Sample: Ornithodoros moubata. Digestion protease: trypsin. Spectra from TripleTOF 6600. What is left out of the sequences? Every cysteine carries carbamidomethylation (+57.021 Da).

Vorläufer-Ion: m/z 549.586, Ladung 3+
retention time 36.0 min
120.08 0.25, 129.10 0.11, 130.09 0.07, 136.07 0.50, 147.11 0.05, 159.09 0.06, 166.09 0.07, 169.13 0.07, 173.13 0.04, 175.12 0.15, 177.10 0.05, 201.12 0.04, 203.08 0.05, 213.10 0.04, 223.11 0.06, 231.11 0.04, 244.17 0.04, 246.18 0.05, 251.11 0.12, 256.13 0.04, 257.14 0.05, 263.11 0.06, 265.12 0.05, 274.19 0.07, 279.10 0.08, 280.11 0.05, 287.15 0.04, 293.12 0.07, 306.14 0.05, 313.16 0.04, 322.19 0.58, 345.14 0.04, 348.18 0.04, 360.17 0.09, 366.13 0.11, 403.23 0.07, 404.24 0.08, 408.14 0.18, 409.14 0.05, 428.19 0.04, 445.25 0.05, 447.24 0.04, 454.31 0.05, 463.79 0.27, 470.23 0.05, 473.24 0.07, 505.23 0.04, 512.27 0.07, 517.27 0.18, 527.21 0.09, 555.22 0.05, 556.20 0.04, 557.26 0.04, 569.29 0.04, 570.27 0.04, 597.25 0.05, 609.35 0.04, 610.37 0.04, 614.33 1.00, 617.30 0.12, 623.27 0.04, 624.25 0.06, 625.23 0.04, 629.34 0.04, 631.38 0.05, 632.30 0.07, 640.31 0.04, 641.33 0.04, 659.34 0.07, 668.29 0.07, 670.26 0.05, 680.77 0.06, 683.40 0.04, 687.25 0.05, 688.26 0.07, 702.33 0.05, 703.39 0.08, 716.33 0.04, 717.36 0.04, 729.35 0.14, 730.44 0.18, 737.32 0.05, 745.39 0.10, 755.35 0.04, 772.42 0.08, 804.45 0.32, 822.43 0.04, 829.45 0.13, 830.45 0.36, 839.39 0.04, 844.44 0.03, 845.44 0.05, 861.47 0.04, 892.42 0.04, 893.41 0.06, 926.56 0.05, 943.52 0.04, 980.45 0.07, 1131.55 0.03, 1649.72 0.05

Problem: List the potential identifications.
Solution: YEDFLSYDPNEVR
Confidence: high

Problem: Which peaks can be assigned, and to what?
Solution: {"120.08": "imm F", "136.07": "imm Y", "175.12": "y1", "265.12": "a2", "274.19": "y2", "293.12": "b2", "366.13": "int SYD", "403.23": "y3", "408.14": "b3", "505.23": "int EDFL", "517.27": "y4", "527.21": "a4", "555.22": "b4", "614.33": "y5", "668.29": "b5", "729.35": "y6", "737.32": "b6-18", "892.42": "y7"}

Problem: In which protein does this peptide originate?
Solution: Troponin T (A0A1Z5L707), residues 79 to 91.

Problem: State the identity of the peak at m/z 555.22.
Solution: The m/z 555.22 peak is b4, meaning the first 4 residues (YEDF), charge 1+.

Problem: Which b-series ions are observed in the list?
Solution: b2, b3, b4 and b5.

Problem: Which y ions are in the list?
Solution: y1, y2, y3, y4, y5, y6 and y7.